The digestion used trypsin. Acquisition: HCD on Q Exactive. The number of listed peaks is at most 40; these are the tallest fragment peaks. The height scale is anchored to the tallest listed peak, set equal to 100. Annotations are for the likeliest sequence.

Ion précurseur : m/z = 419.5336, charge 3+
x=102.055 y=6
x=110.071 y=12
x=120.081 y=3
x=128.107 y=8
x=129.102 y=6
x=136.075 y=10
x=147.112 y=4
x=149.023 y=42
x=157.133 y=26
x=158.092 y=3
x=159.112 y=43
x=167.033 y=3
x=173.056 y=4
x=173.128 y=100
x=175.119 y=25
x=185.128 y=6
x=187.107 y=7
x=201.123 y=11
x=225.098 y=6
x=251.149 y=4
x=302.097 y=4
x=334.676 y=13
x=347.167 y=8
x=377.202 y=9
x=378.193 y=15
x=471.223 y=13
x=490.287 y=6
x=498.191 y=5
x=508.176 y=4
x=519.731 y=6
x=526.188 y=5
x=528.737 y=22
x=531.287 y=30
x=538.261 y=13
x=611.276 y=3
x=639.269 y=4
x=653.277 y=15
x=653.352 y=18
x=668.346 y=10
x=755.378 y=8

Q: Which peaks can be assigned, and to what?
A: y1 = 175.119; y3 = 347.167; y5 = 531.287; y6 = 668.346; y6^2 = 334.676; y7 = 755.378; y7^2 = 378.193; y9^2 = 471.223; y10^2 = 528.737; b2 = 201.123; y1-NH3 = 158.092; y10-H2O^2 = 519.731; a2 = 173.128; internal LA-CO = 157.133; internal DG = 173.056; internal LA = 185.128; internal SH = 225.098; internal HL = 251.149; internal DGE = 302.097; Imm-E = 102.055; Imm-H = 110.071

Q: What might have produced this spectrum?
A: SIDGESHLAGDR (confidence 0.99)

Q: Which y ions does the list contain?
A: y1, y3, y5, y6, y7, y9 and y10.

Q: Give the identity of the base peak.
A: For m/z 173.128, the assignment is a2: the first 2 residues (SI), charge 1+, minus CO.

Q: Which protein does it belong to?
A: Major vault protein alpha (mvpA, P34118, Dictyostelium discoideum), residues 342 to 353.